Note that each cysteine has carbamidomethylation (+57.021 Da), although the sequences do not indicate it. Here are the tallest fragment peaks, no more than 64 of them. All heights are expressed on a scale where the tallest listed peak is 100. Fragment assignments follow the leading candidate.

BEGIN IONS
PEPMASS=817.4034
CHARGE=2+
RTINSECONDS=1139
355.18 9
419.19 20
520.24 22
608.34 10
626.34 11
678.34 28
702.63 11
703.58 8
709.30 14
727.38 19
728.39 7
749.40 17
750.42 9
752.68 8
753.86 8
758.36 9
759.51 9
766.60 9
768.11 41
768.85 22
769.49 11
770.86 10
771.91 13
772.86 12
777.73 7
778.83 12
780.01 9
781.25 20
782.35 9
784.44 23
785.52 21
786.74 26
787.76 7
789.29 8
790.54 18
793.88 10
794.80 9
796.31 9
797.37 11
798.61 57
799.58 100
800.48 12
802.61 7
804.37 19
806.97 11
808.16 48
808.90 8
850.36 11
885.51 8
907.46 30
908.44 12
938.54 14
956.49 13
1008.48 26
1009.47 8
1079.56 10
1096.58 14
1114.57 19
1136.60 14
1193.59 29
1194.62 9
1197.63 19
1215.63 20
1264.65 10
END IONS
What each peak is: 419.19: y(3), 520.24: y(4), 678.34: y(6), 749.40: y(7), 850.36: y(8), 907.46: y(9), 1008.48: y(10), 1079.56: y(11), 1136.60: y(12), 1193.59: y(13), 1264.65: y(14), 626.34: b(9), 727.38: b(10), 784.44: b(11), 885.51: b(12), 956.49: b(13), 1114.57: b(15), 1215.63: b(16), 608.34: b(9)-18, 709.30: b(10)-18, 938.54: b(13)-18, 1096.58: b(15)-18, 1197.63: b(16)-18, 808.16: precursor-18^2+, 728.39: b(10) 13C, 750.42: y(7) 13C, 908.44: y(9) 13C, 1009.47: y(10) 13C, 1194.62: y(13) 13C
Sequence: GVAAAAGGATGTAGTTPM(+15.99)R, probability 0.99
PTMs: oxidation on M18; Share of listed intensity explained: 46%; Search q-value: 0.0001; Organism: Chlamydomonas reinhardtii; Observed mass: 1632.792 Da

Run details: Sample: Chlamydomonas reinhardtii. Conditions of this sample: run type: fraction series; material: whole cells; fraction: 50. Peptides were produced with trypsin as the protease. The fragments were produced by CID. Expect fragment mass errors of up to 0.5 m/z.